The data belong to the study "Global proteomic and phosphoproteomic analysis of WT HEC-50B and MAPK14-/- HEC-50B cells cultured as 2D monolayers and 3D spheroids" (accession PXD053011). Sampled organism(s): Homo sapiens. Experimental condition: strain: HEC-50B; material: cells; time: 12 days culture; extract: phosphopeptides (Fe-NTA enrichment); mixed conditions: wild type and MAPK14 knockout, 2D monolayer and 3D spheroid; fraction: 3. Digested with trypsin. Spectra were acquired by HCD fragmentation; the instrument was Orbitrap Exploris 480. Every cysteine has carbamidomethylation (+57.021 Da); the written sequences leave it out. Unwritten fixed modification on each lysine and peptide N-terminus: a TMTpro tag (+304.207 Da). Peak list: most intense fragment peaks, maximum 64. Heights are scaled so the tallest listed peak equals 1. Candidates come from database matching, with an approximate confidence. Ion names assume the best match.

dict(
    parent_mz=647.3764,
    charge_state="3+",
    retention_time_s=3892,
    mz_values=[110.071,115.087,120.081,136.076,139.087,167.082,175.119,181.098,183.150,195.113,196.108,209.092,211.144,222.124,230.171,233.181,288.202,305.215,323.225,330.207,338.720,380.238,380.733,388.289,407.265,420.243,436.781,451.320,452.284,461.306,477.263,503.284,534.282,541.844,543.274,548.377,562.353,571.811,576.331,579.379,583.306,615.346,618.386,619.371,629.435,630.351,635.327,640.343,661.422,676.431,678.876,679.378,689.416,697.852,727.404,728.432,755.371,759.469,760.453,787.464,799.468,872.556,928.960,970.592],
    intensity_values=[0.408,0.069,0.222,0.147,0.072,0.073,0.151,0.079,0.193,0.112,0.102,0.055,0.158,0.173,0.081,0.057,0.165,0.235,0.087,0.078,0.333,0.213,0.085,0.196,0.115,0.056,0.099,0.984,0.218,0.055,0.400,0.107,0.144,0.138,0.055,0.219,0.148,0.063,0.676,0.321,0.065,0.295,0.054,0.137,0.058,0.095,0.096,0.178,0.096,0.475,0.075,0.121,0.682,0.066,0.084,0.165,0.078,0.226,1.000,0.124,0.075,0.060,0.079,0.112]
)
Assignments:
y(1) +K	451.320
y(2) +Q	579.379
y(3) +P	676.431
y(3)++	338.720
b(2) +GD	477.263
b(3) +V	576.331
b(4) +I	689.416
b(5) +A	760.453
b(7) +PL	970.592
y(2)-NH3	562.353
y(3)-NH3++	330.207
y(4)-H3PO4	759.469
y(4)-H3PO4++	380.238
y(5)-H3PO4	872.556
y(5)-H3PO4++	436.781
y(7)-H3PO4++	541.844
a(4)	661.422
PL-CO internal	183.150
PL internal	211.144
cleaved tag	305.215
Candidate: GDVIAPLIT(ph)PQK
Match confidence: high, 99%
Close rivals: n/a
Modifications: phosphorylation on T9
Molecular formula: C73[13C]14H149N16[15N]4O26P
Bonds covered: 8 of 11
Protein match: Deoxynucleoside triphosphate triphosphohydrolase SAMHD1 (SAMHD1, Q9Y3Z3)
Observed mass: 1939.107 Da
Cleavage: one end was not made by the enzyme
Order not shown by the fragments: G1-D2, P6-L7, I8-T9